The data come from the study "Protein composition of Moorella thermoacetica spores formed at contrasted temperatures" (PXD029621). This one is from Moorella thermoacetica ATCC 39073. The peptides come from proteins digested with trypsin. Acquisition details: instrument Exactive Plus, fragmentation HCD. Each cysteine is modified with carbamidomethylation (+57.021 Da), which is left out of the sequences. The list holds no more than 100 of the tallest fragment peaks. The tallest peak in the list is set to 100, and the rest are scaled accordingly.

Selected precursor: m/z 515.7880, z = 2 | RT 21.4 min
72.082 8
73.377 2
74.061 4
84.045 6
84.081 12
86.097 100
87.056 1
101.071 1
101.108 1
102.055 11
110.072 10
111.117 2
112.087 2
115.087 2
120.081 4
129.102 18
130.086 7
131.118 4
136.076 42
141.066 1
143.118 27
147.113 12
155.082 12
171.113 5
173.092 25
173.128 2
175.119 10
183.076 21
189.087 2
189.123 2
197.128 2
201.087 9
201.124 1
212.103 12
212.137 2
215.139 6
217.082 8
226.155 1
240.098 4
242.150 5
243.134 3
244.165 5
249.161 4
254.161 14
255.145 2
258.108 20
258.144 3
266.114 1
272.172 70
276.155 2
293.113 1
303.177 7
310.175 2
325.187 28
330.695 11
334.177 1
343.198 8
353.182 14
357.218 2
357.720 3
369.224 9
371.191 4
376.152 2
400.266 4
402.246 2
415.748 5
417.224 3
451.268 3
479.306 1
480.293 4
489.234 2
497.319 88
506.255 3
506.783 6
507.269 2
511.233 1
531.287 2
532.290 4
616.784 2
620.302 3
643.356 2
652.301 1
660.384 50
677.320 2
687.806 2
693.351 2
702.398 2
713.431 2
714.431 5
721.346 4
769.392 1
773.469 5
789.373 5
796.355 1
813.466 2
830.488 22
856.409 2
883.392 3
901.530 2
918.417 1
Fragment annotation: 147.113 is y1 +K; 244.165 is y2 +P; 400.266 is y3 +R; 497.319 is y4 +P; 249.161 is y4(2+); 660.384 is y5 +Y; 330.695 is y5(2+); 773.469 is y6 +L; 830.488 is y7 +G; 415.748 is y7(2+); 901.530 is y8 +A; 451.268 is y8(2+); 201.087 is b2 +EA; 258.108 is b3 +G; 371.191 is b4 +L; 129.102 is y1-H2O; 130.086 is y1-NH3; 226.155 is y2-H2O; 479.306 is y4-H2O; 480.293 is y4-NH3; 643.356 is y5-NH3; 813.466 is y7-NH3; 183.076 is b2-H2O; 240.098 is b3-H2O; 353.182 is b4-H2O; 769.392 is b7-H2O; 102.055 is a1; 173.092 is a2; 343.198 is a4; 506.783 is p-H2O(2+); 507.269 is p-NH3(2+); 143.118 is int(GL-CO); 171.113 is int(GL); 242.150 is int(AGL); 254.161 is int(PR); 334.177 is int(GLY); 417.224 is int(YPR); 84.045 is imm E-H2O; 84.081 is imm K-NH3; 86.097 is imm L/I; 101.108 is imm K; 112.087 is imm R-NH3; 136.076 is imm Y
Proposed sequence: EAGLYPRPK
Estimated probability: 99%
PTMs: none | Elemental formula: C47H75N13O13 | Monoisotopic mass: 1029.5607 Da | Mass error: +0.7 ppm | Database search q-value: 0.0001 | Residues the ladder does not order: none